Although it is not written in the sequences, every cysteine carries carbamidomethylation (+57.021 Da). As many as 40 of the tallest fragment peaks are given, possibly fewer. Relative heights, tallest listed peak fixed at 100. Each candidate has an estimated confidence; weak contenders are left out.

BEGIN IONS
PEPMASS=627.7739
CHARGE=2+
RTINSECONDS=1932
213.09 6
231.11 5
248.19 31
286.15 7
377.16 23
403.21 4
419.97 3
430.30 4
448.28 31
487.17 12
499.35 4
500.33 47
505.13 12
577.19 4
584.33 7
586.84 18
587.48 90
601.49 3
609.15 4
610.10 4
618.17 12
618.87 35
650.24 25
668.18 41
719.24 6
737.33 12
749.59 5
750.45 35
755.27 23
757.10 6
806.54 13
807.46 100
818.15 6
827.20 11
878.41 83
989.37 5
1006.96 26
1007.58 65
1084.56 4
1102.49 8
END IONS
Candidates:
1) SCEAGYSPSYK(+6.02) (confidence 99%)
Formula: C47[13C]6H77N13O20S
Matched intensity: 83%
Bonds covered: 9 of 10
Source protein: Cathepsin B (Ctsb, P10605)
Position in protein: 210-220
Taxon: Mus musculus
Order not fixed by the main ion series: S9-Y10
Assignments: 807.46 (y(7)); 587.48 (y(5)); 878.41 (y(8)); 1007.58 (y(9)); 500.33 (y(4)); 668.18 (b(6)); 750.45 (y(6)); 618.87 (precursor-H2O 2+); 248.19 (b(2)); 448.28 (b(4)); 650.24 (b(6)-H2O); 755.27 (b(7)); 377.16 (b(3)); 737.33 (b(7)-H2O); 505.13 (b(5)); 487.17 (b(5)-H2O); 1102.49 (b(10)); 584.33 (y(10) 2+); 231.11 (b(2)-NH3); 403.21 (y(3)); 430.30 (b(4)-H2O); 1084.56 (b(10)-H2O)

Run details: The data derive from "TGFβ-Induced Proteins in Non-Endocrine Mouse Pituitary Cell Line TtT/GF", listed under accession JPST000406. Sample source (organism): Mus musculus. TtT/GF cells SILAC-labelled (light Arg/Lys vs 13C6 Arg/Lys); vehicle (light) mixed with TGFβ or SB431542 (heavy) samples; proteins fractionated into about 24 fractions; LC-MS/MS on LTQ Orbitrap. The digestion used trypsin. Acquired on LTQ Orbitrap. Fragment m/z values are accurate only to about 0.5.